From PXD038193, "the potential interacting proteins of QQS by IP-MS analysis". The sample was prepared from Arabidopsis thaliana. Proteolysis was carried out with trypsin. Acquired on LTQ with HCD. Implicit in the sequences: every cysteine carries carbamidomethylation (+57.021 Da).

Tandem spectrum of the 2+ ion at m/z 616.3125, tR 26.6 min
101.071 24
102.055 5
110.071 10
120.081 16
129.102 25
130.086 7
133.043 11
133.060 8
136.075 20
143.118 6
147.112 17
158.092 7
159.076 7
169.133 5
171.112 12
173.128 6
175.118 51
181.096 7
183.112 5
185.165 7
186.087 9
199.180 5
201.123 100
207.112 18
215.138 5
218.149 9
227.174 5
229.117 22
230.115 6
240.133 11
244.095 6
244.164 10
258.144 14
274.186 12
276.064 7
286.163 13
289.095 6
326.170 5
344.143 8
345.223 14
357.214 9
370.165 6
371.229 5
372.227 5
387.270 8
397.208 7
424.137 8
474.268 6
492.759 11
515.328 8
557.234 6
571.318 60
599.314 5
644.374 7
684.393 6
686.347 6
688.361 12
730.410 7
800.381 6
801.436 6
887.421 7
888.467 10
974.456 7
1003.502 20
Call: DLDSLDQNLAK
Conf.: 50%
Alternative assignments: DIDSLDQNLAK [50%]
Annotation, assuming the first:
101.071 24 immonium Q
102.055 5 unknown
110.071 10 unknown
120.081 16 unknown
129.102 25 y1-H2O
130.086 7 y1-NH3
133.043 11 unknown
133.060 8 unknown
136.075 20 unknown
143.118 6 unknown
147.112 17 y1
158.092 7 unknown
159.076 7 unknown
169.133 5 unknown
171.112 12 unknown
173.128 6 unknown
175.118 51 unknown
181.096 7 unknown
183.112 5 unknown
185.165 7 unknown
186.087 9 unknown
199.180 5 unknown
201.123 100 a2
207.112 18 unknown
215.138 5 unknown
218.149 9 y2
227.174 5 unknown
229.117 22 b2
230.115 6 unknown
240.133 11 unknown
244.095 6 unknown
244.164 10 unknown
258.144 14 unknown
274.186 12 unknown
276.064 7 unknown
286.163 13 unknown
289.095 6 unknown
326.170 5 unknown
344.143 8 b3
345.223 14 unknown
357.214 9 unknown
370.165 6 unknown
371.229 5 unknown
372.227 5 unknown
387.270 8 unknown
397.208 7 unknown
424.137 8 unknown
474.268 6 unknown
492.759 11 unknown
515.328 8 unknown
557.234 6 unknown
571.318 60 unknown
599.314 5 unknown
644.374 7 unknown
684.393 6 unknown
686.347 6 unknown
688.361 12 y6
730.410 7 unknown
800.381 6 unknown
801.436 6 y7
887.421 7 unknown
888.467 10 y8
974.456 7 unknown
1003.502 20 y9